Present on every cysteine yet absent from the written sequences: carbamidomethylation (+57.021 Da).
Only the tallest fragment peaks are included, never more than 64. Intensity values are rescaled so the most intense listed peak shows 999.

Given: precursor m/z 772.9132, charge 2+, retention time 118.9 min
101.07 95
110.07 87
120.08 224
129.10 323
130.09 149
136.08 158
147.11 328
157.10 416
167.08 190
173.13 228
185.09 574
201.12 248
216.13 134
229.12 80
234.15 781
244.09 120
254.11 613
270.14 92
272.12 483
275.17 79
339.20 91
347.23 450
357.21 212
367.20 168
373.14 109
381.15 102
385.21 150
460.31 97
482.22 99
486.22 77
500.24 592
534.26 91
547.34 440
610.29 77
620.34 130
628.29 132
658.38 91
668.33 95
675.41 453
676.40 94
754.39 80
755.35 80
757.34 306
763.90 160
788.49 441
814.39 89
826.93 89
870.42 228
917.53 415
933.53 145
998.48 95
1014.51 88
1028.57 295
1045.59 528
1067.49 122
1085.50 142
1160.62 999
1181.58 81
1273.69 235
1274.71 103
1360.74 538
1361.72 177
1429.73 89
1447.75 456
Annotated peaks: y1 = 147.11, y2 = 234.15, y3 = 347.23, y4 = 460.31, y5 = 547.34, y6 = 675.41, y7 = 788.49, y8 = 917.53, y9 = 1045.59, y10 = 1160.62, y11 = 1273.69, y12 = 1360.74, y13 = 1447.75, b2 = 185.09, b3 = 272.12, b4 = 385.21, b5 = 500.24, b6 = 628.29, b7 = 757.34, b8 = 870.42, b9 = 998.48, b10 = 1085.50, y1-H2O = 129.10, y1-NH3 = 130.09, y2-H2O = 216.13, y6-NH3 = 658.38, y9-NH3 = 1028.57, y13-H2O = 1429.73, b2-H2O = 167.08, b3-H2O = 254.11, b4-H2O = 367.20, b5-H2O = 482.22, b6-H2O = 610.29, b10-H2O = 1067.49, b11-NH3 = 1181.58, a2 = 157.10, a4 = 357.21, p-H2O++ = 763.90, int(SL-CO) = 173.13, int(SL) = 201.12, int(LD) = 229.12, int(DQ) = 244.09, int(DQE) = 373.14, int(LDQE) = 486.22, imm Q = 101.07
Putative peptide: PSSLDQEIQSLLSK
Estimated confidence: high
Also possible: none found
Modified residues: none | Error: +1.6 ppm | Measured neutral mass: 1543.812 Da

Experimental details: Protease for the digest: trypsin. MS2 fragmentation method: HCD.